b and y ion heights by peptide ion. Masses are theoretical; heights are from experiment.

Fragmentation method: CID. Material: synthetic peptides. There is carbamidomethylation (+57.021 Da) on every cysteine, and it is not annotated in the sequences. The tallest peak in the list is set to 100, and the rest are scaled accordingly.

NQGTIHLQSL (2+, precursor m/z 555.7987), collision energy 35
219.134	41	y2
243.109	38	b2
299.171	3	y5²⁺
300.130	5	b3
326.164	4	b6²⁺
347.193	11	y3
355.713	3	y6²⁺
382.706	5	b7²⁺
401.178	12	b4
406.237	3	y7²⁺
434.748	7	y8²⁺
446.735	25	b8²⁺
460.277	13	y4
490.251	61	b9²⁺
498.777	22	y9²⁺
514.262	4	b5
597.336	18	y5
651.321	12	b6
710.420	16	y6
764.405	17	b7
811.467	7	y7
868.489	100	y8
892.464	64	b8
979.496	4	b9
996.547	3	y9

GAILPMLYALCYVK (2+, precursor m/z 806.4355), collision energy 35
242.150	4	b3
246.181	1	y2
355.234	11	b4
409.245	15	y3
452.287	2	b5
569.275	12	y4
583.327	3	b6
629.322	36	y10²⁺
682.359	11	y5
685.864	20	y11²⁺
696.411	16	b7
742.406	3	y12²⁺
753.396	14	y6
777.925	2	y13²⁺
859.475	12	b8
916.460	31	y7
930.512	10	b9
1029.544	5	y8
1043.596	10	b10
1160.584	3	y9
1203.626	26	b11
1257.637	100	y10
1366.690	7	b12
1370.721	5	y11
1465.758	10	b13

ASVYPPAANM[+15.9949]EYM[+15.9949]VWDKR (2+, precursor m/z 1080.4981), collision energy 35
604.320	2	y4
686.351	2	b7
703.389	1	y5
757.388	2	b8
821.871	1	y13²⁺
850.424	2	y6
870.398	100	y14²⁺
951.929	15	y15²⁺
993.442	1	b17²⁺
1001.464	3	y16²⁺
1013.487	4	y7
1018.466	4	b10
1044.979	1	y17²⁺
1142.530	2	y8
1289.565	1	y9
1403.608	4	y10
1474.645	4	y11
1545.682	1	y12
1556.676	1	b14
1642.735	6	y13
1739.788	14	y14
1857.782	6	b16

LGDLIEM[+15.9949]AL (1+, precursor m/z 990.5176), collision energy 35
286.140	1	b3
350.174	2	y3
399.224	4	b4
479.217	6	y4
512.308	5	b5
592.301	6	y5
641.350	14	b6
705.385	4	y6
788.386	24	b7
820.412	1	y7
859.423	100	b8
877.434	7	y8

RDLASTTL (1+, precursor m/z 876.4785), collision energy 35
272.135	50	b2
334.197	2	y3
385.219	18	b3
421.229	2	y4
456.257	26	b4
492.266	2	y5
543.289	27	b5
605.350	7	y6
644.336	29	b6
720.377	2	y7
745.384	100	b7

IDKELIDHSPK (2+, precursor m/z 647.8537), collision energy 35
244.166	15	y2
292.145	1	y5²⁺
331.198	10	y3
357.213	6	b3
405.229	4	y7²⁺
414.229	2	b7²⁺
468.257	51	y4
469.751	15	y8²⁺
482.759	4	b8²⁺
486.256	23	b4
526.275	6	b9²⁺
533.798	100	y9²⁺
574.801	14	b10²⁺
583.283	50	y5
591.312	35	y10²⁺
599.340	33	b5
696.367	28	y6
712.424	17	b6
809.452	36	y7
827.451	45	b7
938.494	33	y8
964.510	16	b8
1051.542	18	b9
1066.589	8	y9